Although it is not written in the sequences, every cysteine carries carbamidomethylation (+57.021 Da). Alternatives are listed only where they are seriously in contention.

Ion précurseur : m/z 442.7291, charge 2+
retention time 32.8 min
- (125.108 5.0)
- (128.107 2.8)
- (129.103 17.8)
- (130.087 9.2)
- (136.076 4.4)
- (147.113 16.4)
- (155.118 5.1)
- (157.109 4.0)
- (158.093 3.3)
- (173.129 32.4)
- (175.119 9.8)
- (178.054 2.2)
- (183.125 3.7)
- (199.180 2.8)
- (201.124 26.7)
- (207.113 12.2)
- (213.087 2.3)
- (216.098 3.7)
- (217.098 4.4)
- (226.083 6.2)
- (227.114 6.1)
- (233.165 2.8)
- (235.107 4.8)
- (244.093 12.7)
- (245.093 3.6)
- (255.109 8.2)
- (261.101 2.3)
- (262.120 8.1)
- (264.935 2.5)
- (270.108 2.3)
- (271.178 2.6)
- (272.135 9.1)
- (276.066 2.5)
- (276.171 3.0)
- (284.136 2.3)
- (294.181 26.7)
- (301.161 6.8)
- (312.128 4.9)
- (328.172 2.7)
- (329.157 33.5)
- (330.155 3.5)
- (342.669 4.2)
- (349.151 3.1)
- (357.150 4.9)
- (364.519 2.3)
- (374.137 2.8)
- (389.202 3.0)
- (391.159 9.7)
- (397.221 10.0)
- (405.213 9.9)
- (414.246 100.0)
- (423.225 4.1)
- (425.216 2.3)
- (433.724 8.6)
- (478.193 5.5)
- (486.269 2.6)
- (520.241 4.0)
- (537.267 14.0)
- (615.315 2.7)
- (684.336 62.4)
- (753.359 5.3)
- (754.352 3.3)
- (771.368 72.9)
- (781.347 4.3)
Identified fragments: 129.103 -> y1-H2O+, 130.087 -> y1-NH3+, 147.113 -> y1+, 173.129 -> a2+, 201.124 -> b2+, 207.113 -> int SF-CO, 216.098 -> int NE-CO, 217.098 -> int SF-H2O, 226.083 -> int NE-H2O, 235.107 -> int SF, 244.093 -> int NE, 245.093 -> int NE 13C, 262.120 -> int FN, 276.171 -> y2-H2O+, 294.181 -> y2+, 342.669 -> y5++, 349.151 -> int SFN, 391.159 -> int FNE, 405.213 -> y3-H2O+, 423.225 -> y3+, 433.724 -> parent-H2O++, 478.193 -> int SFNE, 520.241 -> y4-NH3+, 537.267 -> y4+, 684.336 -> y5+, 753.359 -> y6-H2O+, 771.368 -> y6+
ID: LSFNEFK (confidence 99%)
Theoretical neutral mass: 883.4440 Da
Intensity explained: 59%
Stretches of unproven order: none

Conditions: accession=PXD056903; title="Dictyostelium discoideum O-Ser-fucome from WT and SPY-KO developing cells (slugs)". Material from Dictyostelium discoideum was analysed. Experimental condition: strain: AX3; genotype: wild type; treatment: immunoprecipitation with anti-O-Ser-fucose antibody; extract: anti-FOS immunoprecipitate. The proteins had been digested by trypsin. The fragmentation method was HCD, and the measurements were made on Q Exactive Plus.